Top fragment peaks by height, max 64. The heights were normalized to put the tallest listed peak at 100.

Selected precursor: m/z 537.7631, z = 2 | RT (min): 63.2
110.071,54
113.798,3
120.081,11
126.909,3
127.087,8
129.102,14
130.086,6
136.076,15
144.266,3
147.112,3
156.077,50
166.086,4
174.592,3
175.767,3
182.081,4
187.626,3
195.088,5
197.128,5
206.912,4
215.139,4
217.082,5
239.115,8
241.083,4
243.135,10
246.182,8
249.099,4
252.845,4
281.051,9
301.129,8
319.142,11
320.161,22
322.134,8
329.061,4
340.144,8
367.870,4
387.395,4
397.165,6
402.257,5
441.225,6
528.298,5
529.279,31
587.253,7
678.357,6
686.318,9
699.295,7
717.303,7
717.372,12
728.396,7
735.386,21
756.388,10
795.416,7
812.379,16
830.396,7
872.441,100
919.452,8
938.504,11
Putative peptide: AMHGVFLYH
Probability correct: 99%
Error: -0.0 ppm
Protein's organism: Homo sapiens
Precursor neutral mass: 1073.512 Da
Order taken from the database: A1-M2, V5-L7
Fragment assignments: y1 = 156.077, y2 = 319.142, y5 = 678.357, y6 = 735.386, y7 = 872.441, b3 = 340.144, b4 = 397.165, b7 = 756.388, b8 = 919.452, y2-H2O = 301.129, b3-H2O = 322.134, a7 = 728.396, internal HG = 195.088, internal HGVF = 441.225, H immonium = 110.071, F immonium = 120.081, Y immonium = 136.076

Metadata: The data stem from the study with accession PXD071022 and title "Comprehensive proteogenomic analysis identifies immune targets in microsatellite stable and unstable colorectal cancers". The biological source of the sample is Homo sapiens. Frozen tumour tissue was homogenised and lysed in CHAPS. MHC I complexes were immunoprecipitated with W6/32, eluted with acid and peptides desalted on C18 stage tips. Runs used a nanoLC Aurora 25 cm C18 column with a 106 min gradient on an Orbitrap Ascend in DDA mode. Sample conditions: material: primary tumor tissue (sigmoid colon); clinical group: colon adenocarcinoma; extract: HLA class I peptides (W6/32 immunoprecipitation). The experiment did not involve protease digestion of the sample. The peptides were measured on Orbitrap Ascend.